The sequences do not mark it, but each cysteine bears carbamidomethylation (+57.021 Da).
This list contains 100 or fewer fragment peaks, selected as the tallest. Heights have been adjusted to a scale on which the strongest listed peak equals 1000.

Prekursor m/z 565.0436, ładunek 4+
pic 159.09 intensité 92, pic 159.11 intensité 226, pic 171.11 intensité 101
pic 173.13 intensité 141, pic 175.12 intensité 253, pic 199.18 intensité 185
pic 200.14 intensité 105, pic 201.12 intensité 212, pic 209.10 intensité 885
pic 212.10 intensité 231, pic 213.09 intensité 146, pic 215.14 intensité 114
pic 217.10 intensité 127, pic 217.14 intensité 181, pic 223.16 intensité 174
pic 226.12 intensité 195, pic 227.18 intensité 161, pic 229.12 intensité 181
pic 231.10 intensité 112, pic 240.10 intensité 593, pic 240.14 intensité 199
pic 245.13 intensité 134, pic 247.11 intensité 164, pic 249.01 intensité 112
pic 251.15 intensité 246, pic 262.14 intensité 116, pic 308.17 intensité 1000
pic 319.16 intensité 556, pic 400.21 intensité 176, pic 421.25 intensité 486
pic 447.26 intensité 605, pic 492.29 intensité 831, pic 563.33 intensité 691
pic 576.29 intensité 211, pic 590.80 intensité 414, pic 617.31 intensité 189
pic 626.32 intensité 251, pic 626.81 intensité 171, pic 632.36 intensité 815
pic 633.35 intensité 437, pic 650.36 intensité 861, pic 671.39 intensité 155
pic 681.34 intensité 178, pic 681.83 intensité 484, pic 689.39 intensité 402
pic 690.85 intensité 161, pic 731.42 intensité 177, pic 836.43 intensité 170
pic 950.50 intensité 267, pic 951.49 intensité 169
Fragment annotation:
y(2) +DK 262.14
y(3) +G 319.16
y(4) +K 447.26
y(5) +E 576.29
y(6) +L 689.39
y(8) +NF 950.50
y(10) 2+ +TE 590.80
y(11) 2+ +A 626.32
b(2) +AH 209.10
b(3) +V 308.17
b(4) +L 421.25
b(5) +A 492.29
b(6) +A 563.33
b(7) +S 650.36
y(11)-H2O 2+ 617.31
y(12)-H2O 2+ 681.34
y(12)-NH3 2+ 681.83
b(7)-H2O 632.36
b(8)-H2O 731.42
internal-VE-CO 201.12
internal-TE-H2O 213.09
internal-VE 229.12
internal-TE 231.10
Candidates, best first:
  AHVLAASVEQATENFLEKGDK (0.99)
Mods: none; Elemental formula: C98H157N27O34; Theoretical neutral mass: 2256.1386 Da; Taxon: Mus musculus; Precursor neutral mass: 2256.145 Da; Order not fixed by the main ion series: A1-H2, V8-Q10, T12-E13, N14-F15, D20-K21

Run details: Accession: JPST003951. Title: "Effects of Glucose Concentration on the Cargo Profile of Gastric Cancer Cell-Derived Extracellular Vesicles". Species of origin: Mus musculus. The sample was digested using trypsin. The instrument used was Q Exactive.